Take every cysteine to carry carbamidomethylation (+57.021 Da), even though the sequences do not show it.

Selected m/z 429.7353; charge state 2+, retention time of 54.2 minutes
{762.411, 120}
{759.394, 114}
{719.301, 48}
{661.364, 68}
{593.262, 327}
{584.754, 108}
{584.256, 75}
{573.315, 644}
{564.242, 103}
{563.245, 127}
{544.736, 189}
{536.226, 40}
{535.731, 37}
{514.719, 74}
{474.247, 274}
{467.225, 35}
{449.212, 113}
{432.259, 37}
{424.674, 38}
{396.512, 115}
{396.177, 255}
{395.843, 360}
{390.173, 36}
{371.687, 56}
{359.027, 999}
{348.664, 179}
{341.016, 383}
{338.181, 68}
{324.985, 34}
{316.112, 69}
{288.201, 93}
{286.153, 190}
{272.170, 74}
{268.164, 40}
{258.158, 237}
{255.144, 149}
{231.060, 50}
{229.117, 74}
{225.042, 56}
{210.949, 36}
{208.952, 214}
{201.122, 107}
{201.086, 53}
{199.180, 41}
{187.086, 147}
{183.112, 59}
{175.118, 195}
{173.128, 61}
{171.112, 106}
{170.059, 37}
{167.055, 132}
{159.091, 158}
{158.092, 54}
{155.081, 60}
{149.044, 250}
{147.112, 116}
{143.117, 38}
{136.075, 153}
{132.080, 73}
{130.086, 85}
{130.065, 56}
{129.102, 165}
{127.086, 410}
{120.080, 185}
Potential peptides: {"VWVAMPR": "95%"}
Modified residues: none
Chemical formula: C40H63N11O8S
Precursor mass error: -2.5 ppm
Bonds covered: 5 of 6
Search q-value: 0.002
Measured neutral mass: 857.456 Da
Stretches of unproven order: A4-M5
Interpreted peaks:
y1-NH3	158.092
immonium W	159.091
y1	175.118
y4-NH3++	229.117
y2-NH3	255.144
a2	258.158
y2	272.170
b2	286.153
y6-NH3++	371.687
y4	474.247
y5	573.315
y6	759.394

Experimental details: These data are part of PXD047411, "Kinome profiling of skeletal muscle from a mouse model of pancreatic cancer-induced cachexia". Species of origin: Mus musculus. Protease: trypsin. Mass spectrometer Q Exactive HF, fragmentation HCD.